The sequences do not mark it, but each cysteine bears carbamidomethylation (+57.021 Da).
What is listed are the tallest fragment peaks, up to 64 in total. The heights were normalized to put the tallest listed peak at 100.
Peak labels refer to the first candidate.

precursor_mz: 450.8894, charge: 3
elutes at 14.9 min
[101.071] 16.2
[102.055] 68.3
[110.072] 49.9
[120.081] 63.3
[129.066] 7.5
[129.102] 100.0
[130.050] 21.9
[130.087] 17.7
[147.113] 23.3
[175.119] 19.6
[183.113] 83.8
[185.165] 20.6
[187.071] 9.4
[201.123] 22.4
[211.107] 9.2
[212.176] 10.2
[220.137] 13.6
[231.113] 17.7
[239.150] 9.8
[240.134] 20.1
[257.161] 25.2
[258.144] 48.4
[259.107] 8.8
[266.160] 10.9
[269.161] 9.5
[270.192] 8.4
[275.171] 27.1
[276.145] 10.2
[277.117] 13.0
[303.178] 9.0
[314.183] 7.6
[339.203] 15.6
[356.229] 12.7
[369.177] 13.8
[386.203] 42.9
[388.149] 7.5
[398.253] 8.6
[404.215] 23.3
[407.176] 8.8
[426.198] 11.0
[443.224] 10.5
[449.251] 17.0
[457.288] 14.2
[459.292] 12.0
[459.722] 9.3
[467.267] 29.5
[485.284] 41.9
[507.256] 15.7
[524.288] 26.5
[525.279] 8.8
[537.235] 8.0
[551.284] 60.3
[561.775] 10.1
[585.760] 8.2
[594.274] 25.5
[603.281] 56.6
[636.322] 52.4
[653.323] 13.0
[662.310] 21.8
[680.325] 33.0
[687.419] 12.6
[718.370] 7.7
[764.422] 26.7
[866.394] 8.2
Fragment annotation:
147.113	y1
275.171	y2
404.215	y3
551.284	y4
276.145	y4^2
680.325	y5
866.394	y7
561.775	y9^2
129.102	y1-H2O
130.087	y1-NH3
257.161	y2-H2O
258.144	y2-NH3
386.203	y3-H2O
662.310	y5-H2O
211.107	b2-H2O
339.203	b3-H2O
524.288	b5-H2O
653.323	b6-H2O
102.055	a1
201.123	a2
187.071	int. GE
259.107	int. EF-H2O
277.117	int. EF
314.183	int. KQG
356.229	int. VKQ
443.224	int. KQGE
101.071	immonium Q
120.081	immonium F
Proposed sequence: EVKQGEEFEQK, firm, 99%
Monoisotopic mass: 1349.6463 Da; Mass error: +0.0 ppm; Intensity explained: 51%; Cleavages seen: 7 of 10; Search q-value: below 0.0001

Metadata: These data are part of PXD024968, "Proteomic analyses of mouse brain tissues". Source species: Mus musculus. enzyme=trypsin. Fragmentation by HCD; spectra measured on Q Exactive HF.